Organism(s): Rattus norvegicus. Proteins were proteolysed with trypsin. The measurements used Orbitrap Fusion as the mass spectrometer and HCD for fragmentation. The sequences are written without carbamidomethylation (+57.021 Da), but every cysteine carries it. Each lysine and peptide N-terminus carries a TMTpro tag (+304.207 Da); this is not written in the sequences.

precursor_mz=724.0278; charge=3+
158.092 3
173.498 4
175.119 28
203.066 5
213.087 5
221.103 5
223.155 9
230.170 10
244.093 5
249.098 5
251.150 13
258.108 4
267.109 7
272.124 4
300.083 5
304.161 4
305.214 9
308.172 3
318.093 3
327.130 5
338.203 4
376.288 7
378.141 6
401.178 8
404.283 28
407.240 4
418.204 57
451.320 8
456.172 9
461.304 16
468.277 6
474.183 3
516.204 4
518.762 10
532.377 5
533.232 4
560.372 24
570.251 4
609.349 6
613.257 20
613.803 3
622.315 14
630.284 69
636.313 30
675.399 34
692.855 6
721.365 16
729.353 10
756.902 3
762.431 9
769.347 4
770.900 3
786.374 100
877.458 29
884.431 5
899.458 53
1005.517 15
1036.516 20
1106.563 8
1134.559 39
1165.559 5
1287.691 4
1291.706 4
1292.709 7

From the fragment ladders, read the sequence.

Since the precursor at m/z 724.0278 has charge 3+, its neutral mass is 2169.062 Da.

Starting from water plus a proton (19.018), the y series reads from the C-terminus:
y1 175.119: +156.101 = R
y2 304.161: +129.042 = E
y3 418.204: +114.043 = N
y4 533.232: +115.028 = D
y5 630.284: +97.052 = P
y6 729.353: +99.069 = V
y7 786.374: +57.021 = G
y8 899.458: +113.084 = L/I
y9 1036.516: +137.058 = H
y10 1165.559: +129.043 = E
Spacing between the final y ion and MH+: 1004.51 = an unresolved gap

Starting from a proton (1.007), the b series reads from the N-terminus:
b1 404.283: +403.276 = V with the terminal +304.21
b2 461.304: +57.021 = G
b3 560.372: +99.068 = V
b4 675.399: +115.027 = D
b5 762.431: +87.032 = S
b6 877.458: +115.027 = D
b7 1005.517: +128.059 = Q
b8 1134.559: +129.042 = E

Sequence matched: VGVDSDQEHLGVPDNER (theoretical mass 2169.062 Da). Caveat: nothing in these steps tells L from I.

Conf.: 99%
Annotation: y(1)-NH3+ 158.09, y(1)+ 175.12, internal DS 203.07, internal PD 213.09, internal HL-CO 223.16, internal DQ 244.09, internal EH-H2O 249.10, internal HL 251.15, internal QE 258.11, internal EH 267.11, internal GVD 272.12, internal DSD-H2O 300.08, y(2)+ 304.16, tag ion 305.21, internal HLG 308.17, internal DSD 318.09, internal PDN 327.13, a(1)+ 376.29, y(3)-NH3+ 401.18, b(1)+ 404.28, internal HLGV 407.24, y(3)+ 418.20, internal PDNE 456.17, b(2)+ 461.30, y(4)-NH3+ 516.20, y(9)++ 518.76, a(3)+ 532.38, y(4)+ 533.23, b(3)+ 560.37, y(5)-NH3+ 613.26, y(5)+ 630.28, b(9)++ 636.31, b(4)+ 675.40, b(10)++ 692.86, b(11)++ 721.37, y(6)+ 729.35, b(5)+ 762.43, y(7)-NH3+ 769.35, b(12)++ 770.90, y(7)+ 786.37, b(6)+ 877.46, y(8)+ 899.46, b(7)+ 1005.52, y(9)+ 1036.52, a(8)+ 1106.56, b(8)+ 1134.56, y(10)+ 1165.56